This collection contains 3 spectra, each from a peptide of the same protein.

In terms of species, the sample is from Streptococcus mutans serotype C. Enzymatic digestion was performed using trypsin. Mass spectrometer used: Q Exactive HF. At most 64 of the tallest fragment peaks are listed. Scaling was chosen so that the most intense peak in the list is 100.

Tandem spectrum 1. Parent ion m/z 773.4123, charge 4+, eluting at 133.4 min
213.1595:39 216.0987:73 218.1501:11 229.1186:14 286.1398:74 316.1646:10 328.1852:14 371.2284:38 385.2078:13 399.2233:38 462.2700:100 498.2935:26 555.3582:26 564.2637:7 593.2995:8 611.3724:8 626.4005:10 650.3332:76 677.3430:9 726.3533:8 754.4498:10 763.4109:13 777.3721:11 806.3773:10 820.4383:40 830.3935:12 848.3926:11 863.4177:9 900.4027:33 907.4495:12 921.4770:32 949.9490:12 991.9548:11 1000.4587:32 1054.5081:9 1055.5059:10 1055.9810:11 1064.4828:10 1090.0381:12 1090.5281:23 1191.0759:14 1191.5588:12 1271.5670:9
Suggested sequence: GLDIVIVTTANTDEESRELLTGLGMPFAK (fairly high)
Ion assignments:
ion	m/z
y_4	462.2700
y_6	650.3332
b_3	286.1398
internal NT	216.0987
y_8	820.4383
internal IV	213.1595
b_4	399.2233
a_4	371.2284
y_9	921.4770
b_5	498.2935
internal DIV	328.1852
y_22^2	1191.0759
internal LD	229.1186
y_7	763.4109
y_20^2	1090.0381
y_2	218.1501
internal PFA	316.1646
y_19^2	1054.5081
b_6	611.3724
y_16^3	593.2995

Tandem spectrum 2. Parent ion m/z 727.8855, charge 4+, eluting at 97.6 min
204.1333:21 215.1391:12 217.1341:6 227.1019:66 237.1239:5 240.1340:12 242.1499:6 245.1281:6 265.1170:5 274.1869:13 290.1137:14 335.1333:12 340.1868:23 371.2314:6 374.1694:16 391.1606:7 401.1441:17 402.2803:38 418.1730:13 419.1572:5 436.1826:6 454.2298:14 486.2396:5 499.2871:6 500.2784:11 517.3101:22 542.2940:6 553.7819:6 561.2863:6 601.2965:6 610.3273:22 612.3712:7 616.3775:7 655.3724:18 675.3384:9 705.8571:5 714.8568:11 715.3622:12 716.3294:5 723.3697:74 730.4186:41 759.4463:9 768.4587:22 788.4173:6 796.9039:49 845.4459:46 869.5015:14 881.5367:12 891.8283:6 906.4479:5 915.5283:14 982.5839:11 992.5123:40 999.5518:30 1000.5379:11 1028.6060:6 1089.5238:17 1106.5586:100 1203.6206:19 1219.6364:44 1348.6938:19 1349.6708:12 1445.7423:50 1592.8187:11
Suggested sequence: GNYTLGVKEQLIFPEINFDNVDKVR (high)
Ion assignments:
ion	m/z
y_9	1106.5586
y_12^2	723.3697
internal PE	227.1019
y_12	1445.7423
y_13^2	796.9039
y_7	845.4459
y_10	1219.6364
y_6	730.4186
y_8	992.5123
y_3	402.2803
internal PEI	340.1868
y_4	517.3101
y_10^2	610.3273
b_11	1203.6206
y_11	1348.6938
y_9-17	1089.5238
internal FPE	374.1694
internal PEIN	454.2298
y_2	274.1869
b_4-18	418.1730
internal TL	215.1391
y_12-17^2 13C	715.3622
b_3	335.1333
y_12-17^2	714.8568
y_4-17	500.2784
y_13	1592.8187
y_5	616.3775
b_4	436.1826
y_9^2	553.7819
internal PEINF	601.2965
internal FP	245.1281
internal FP-28	217.1341
internal KEQL	499.2871
internal QL	242.1499
internal YT-28	237.1239
b_4-17	419.1572
internal YT	265.1170

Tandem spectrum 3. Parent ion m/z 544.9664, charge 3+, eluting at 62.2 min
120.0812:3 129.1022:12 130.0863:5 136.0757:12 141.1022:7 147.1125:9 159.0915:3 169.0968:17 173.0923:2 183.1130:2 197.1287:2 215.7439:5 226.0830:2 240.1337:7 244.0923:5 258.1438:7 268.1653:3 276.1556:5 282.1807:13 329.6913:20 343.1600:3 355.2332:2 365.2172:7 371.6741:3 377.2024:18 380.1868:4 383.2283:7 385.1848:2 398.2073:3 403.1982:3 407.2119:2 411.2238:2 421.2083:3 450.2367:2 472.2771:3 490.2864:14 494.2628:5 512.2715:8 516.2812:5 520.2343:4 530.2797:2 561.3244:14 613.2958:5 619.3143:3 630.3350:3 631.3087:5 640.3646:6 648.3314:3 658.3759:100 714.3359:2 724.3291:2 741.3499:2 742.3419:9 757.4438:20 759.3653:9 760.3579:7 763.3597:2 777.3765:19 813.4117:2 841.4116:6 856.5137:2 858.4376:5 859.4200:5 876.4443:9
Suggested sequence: EKYLNEVVPALTEK (high)
Ion assignments:
ion	m/z
y_6	658.3759
y_6^2	329.6913
y_7	757.4438
b_6	777.3765
y_3	377.2024
internal PA	169.0968
y_5	561.3244
y_4	490.2864
internal PAL	282.1807
y_1-18	129.1022
imm Y	136.0757
y_1	147.1125
b_7	876.4443
b_6-18	759.3653
internal PALTE	512.2715
b_2	258.1438
b_2-18	240.1337
internal PA-28	141.1022
internal PALT	383.2283
y_6-18	640.3646
y_2	276.1556
b_7-18	858.4376
b_4-18	516.2812
b_7-17	859.4200
y_1-17	130.0863
internal NE	244.0923
b_5-17	631.3087
b_6-18^2	380.1868
b_3-18	403.1982
internal NEV	343.1600
y_4-18	472.2771
b_3	421.2083
internal VPA	268.1653
b_5	648.3314
y_8	856.5137
internal VP	197.1287
internal NE-18	226.0830

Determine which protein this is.
Large ribosomal subunit protein uL5 (rplE, Q8DS25).

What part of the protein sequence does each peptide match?
EKYLNEVVPALTEK (7-20), GNYTLGVKEQLIFPEINFDNVDKVR (127-151), GLDIVIVTTANTDEESRELLTGLGMPFAK (152-180).

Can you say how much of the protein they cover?
38%, that is 68 of 180 residues.